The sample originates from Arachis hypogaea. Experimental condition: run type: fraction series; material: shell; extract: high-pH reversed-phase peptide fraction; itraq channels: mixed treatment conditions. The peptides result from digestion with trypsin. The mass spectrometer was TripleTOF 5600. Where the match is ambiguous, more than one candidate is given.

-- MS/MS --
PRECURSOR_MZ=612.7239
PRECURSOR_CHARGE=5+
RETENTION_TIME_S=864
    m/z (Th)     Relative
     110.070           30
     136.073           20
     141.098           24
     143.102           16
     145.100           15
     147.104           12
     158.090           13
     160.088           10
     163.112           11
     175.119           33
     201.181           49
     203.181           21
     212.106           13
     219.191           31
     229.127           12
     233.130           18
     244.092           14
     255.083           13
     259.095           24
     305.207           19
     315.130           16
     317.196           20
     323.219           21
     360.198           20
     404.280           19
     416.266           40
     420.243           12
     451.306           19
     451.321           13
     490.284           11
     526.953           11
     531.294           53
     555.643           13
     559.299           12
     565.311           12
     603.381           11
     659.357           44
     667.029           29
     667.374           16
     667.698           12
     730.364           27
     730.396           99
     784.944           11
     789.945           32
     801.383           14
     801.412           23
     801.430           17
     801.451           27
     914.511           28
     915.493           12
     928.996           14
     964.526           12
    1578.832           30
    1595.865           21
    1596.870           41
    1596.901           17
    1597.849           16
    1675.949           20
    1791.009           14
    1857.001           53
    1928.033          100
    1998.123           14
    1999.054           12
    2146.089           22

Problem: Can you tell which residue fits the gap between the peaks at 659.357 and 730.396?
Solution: Gap of 71.039 observed, consistent with residue mass 71.037 for alanine (A).

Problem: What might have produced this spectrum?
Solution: (itraq8)-VK(itraq8)ADRDESSPYAAM(ox)LAAQDVAAR (high)

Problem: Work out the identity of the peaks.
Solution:
175.119,y1
317.196,y3
416.266,y4
531.294,y5
659.357,y6
730.396,y7
801.412,y8
914.511,y9
404.280,b1
1596.870,b9
565.311,b10^3+
1857.001,b11
928.996,b11^2+
1928.033,b12
964.526,b12^2+
1999.054,b13
667.029,b13^3+
2146.089,b14
158.090,y1-17
229.127,y2-17
789.945,b9-18^2+
1675.949,b10-18
244.092,int(QD)
315.130,int(AQD)
136.073,immonium Y

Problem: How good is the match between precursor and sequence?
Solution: Calculated m/z: 612.7266; error: -4.4 ppm.

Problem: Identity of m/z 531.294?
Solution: m/z: 531.294 | Ion: y5 | Description: the last 5 residues (DVAAR), charge 1+

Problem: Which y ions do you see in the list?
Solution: y1, y3, y4, y5, y6, y7, y8 and y9.